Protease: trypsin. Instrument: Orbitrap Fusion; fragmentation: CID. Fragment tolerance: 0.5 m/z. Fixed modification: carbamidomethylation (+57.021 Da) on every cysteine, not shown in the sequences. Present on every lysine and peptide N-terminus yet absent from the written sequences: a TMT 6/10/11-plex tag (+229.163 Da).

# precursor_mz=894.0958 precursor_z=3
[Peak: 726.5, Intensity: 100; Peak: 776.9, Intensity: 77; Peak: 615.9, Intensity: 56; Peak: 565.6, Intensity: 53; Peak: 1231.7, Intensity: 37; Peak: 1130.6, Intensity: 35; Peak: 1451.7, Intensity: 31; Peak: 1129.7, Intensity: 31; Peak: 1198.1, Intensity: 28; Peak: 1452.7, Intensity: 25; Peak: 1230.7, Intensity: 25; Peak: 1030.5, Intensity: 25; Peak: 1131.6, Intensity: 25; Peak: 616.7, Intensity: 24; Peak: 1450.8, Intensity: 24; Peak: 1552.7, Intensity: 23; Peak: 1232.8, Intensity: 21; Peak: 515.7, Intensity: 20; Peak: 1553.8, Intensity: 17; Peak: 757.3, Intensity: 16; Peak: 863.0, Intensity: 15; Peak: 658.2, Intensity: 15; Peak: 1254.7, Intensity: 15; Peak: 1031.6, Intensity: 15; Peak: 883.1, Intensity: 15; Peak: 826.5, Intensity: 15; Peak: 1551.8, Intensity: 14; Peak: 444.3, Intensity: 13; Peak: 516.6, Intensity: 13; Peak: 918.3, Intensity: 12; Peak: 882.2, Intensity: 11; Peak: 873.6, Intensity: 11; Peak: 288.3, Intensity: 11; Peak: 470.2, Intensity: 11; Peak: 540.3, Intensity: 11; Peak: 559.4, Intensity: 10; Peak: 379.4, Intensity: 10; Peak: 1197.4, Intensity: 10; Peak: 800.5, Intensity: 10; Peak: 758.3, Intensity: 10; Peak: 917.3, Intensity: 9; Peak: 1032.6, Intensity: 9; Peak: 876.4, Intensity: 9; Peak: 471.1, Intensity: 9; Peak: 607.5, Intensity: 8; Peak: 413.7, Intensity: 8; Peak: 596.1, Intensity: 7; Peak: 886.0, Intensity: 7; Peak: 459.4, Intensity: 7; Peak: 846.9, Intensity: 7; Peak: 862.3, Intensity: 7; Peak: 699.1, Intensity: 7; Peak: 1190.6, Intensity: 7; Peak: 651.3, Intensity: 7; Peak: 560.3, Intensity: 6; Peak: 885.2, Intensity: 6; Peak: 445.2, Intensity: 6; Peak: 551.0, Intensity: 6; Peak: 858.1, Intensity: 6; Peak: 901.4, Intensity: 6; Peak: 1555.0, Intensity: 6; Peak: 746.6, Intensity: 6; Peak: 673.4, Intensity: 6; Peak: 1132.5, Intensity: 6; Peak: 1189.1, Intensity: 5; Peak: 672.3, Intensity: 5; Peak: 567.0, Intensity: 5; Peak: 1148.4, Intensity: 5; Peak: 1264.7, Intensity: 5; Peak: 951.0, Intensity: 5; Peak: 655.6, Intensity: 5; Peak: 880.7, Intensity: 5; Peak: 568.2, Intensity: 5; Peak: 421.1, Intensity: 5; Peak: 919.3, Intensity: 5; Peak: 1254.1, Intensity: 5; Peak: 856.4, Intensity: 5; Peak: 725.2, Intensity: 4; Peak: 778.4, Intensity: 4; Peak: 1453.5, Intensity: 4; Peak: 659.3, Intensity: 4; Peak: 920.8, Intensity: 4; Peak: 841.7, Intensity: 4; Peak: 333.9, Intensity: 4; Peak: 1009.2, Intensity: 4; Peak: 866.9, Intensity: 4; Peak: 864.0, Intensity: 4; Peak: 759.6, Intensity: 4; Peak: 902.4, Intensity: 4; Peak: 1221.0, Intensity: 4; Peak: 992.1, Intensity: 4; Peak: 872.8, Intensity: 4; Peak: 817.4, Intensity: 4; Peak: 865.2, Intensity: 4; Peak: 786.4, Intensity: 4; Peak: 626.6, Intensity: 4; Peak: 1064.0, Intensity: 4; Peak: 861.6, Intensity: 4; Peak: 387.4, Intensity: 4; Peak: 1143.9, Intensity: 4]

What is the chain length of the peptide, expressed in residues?
The peptide is 23 residues long.

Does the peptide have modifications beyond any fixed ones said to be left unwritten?
No reportable modification.

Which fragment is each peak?
288.3 (y2+ +IR) | 387.4 (y3+ +V) | 444.3 (y4+ +G) | 559.4 (y5+ +D) | 672.3 (y6+ +L) | 901.4 (y9+ +GGD) | 1190.6 (y11+ +CE) | 596.1 (y11++) | 1450.8 (y13+ +PY) | 1551.8 (y14+ +T) | 658.2 (b5+) | 757.3 (b6+ +V) | 379.4 (b6++) | 917.3 (b7+ +C) | 1129.7 (b9+ +LV) | 565.6 (b9++) | 1230.7 (b10+ +T) | 615.9 (b10++) | 873.6 (y16-H2O++) | 470.2 (a4+) | 515.7 (y10++ or b8++) | 1030.5 (y10+ or b8+) | 1197.4 (y22++ or b21++) | 659.3 (b5+ M+1) | 758.3 (b6+ M+1) | 902.4 (y9+ M+1)

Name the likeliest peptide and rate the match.
  GGPGCVCLVTPYCEGGDLDGVIR (0.99)

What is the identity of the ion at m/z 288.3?
The identity of the m/z 288.3 peak is y2+: the last 2 residues (IR), charge 1+.

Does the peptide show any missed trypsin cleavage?
The peptide contains none.

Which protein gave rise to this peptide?
Beta-glucan synthesis-associated (PAPYR_12038, A0ABQ8U817), residues 203 to 225 (shared; other genes: 4).